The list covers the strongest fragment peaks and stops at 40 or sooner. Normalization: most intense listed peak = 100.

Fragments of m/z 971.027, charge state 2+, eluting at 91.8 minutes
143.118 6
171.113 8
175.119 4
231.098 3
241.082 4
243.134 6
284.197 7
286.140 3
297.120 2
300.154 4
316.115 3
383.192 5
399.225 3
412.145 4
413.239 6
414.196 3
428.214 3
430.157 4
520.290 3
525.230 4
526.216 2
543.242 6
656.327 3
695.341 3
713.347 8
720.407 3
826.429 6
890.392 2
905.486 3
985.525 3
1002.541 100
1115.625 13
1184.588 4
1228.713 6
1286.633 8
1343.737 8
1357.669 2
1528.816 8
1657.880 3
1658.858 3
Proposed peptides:
1. AVIEGQDLIPGQTVTLMR	99%
Theoretical neutral mass: 1940.0401 Da | Explained intensity: 77% | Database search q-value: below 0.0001
Annotated peaks:
143.118 a2
171.113 b2
175.119 y1
243.134 int. IE
284.197 b3
300.154 int. IEG
399.225 int. VIEG
413.239 b4
414.196 int. GQDL
428.214 int. IEGQ
430.157 int. EGQD
520.290 y4
695.341 b7-H2O
713.347 b7
720.407 y6
826.429 b8
905.486 y8
1002.541 y9
1115.625 y10
1228.713 y11
1343.737 y12
1528.816 y14

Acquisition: This sample is of Paracoccus denitrificans PD1222 origin. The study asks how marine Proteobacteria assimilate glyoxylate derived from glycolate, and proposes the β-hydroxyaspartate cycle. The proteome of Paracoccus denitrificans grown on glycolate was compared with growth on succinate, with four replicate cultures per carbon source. Sample details: strain: PD1222; material: cells; time: mid-exponential phase; extract: SDS lysate, tryptic peptides (SP3). Proteolysis was carried out with trypsin. Instrument used: Q Exactive.